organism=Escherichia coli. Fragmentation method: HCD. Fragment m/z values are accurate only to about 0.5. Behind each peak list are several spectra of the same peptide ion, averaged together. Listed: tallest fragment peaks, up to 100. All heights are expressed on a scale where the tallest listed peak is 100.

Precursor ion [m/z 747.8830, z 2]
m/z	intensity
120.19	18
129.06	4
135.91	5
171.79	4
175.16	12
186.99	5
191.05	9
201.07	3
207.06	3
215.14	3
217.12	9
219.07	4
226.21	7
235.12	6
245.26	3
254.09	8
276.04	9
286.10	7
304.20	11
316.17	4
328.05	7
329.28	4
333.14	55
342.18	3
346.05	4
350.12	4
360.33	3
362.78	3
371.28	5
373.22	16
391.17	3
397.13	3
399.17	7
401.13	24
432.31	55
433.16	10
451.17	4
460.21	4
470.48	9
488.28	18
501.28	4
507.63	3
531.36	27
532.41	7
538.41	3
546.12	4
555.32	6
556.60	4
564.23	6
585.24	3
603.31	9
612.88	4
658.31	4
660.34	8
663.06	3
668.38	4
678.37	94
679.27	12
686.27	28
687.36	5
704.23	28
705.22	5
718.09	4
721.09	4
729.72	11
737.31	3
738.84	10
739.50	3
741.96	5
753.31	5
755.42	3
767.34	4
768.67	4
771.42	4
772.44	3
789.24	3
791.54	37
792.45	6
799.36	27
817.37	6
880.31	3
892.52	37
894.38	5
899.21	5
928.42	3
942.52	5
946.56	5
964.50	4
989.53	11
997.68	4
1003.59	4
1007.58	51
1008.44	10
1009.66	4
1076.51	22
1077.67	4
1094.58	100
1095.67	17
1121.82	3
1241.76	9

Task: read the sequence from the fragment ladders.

Precursor: m/z 747.8830; charge: 2+; neutral mass: 1493.751 Da.

y series, read from the C-terminus, starting from water plus a proton (19.018):
y1 175.16: +156.14 = R
y2 276.04: +100.88 = T
y3 333.14: +57.10 = G
y4 432.31: +99.17 = V
y5 531.36: +99.05 = V
y6 678.37: +147.01 = F
y7 791.54: +113.17 = L/I
y8 892.52: +100.98 = T
y9 1007.58: +115.06 = D
y10 1094.58: +87.00 = S
y11 1241.76: +147.18 = F
End of the y ladder to MH+: 253.00 = tentatively P + R, order unknown

b-ion series, N-terminus onward, starting at 1.007 (a proton):
b(n) 254.09: +253.08 = tentatively P + R, order unknown
b(n) 401.13: +147.04 = F
b(n) 488.28: +87.15 = S
b(n) 603.31: +115.03 = D
b(n) 704.23: +100.92 = T
b(n) 817.37: +113.14 = L/I
b(n) 964.50: +147.13 = F

The steps fix [253.08 Da]FSDTLFVVGTR, where a mass stands for residues that they leave open. Mass does not tell L from I, so L stands for either.

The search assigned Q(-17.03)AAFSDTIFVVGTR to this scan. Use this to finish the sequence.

Q(-17.03)AA weighs 253.106, for the gap of 253.08.
Total: 1493.751 Da calculated, 1493.751 Da from the precursor.

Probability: 99%
Assignments: 120.19 imm. F, 175.16 y1, 226.21 a3, 254.09 b3, 276.04 y2, 316.17 y3-17, 333.14 y3, 373.22 a4, 401.13 b4, 432.31 y4, 433.16 y4 isotope, 460.21 a5, 488.28 b5, 531.36 y5, 532.41 y5 isotope, 585.24 b6-18, 603.31 b6, 660.34 y6-18, 678.37 y6, 679.27 y6 isotope, 686.27 b7-18, 704.23 b7, 705.22 b7 isotope, 738.84 precursor-18^2+, 791.54 y7, 792.45 y7 isotope, 799.36 b8-18, 817.37 b8, 892.52 y8, 964.50 b9, 989.53 y9-18, 1007.58 y9, 1008.44 y9 isotope, 1076.51 y10-18, 1077.67 y10-18 isotope, 1094.58 y10, 1095.67 y10 isotope, 1241.76 y11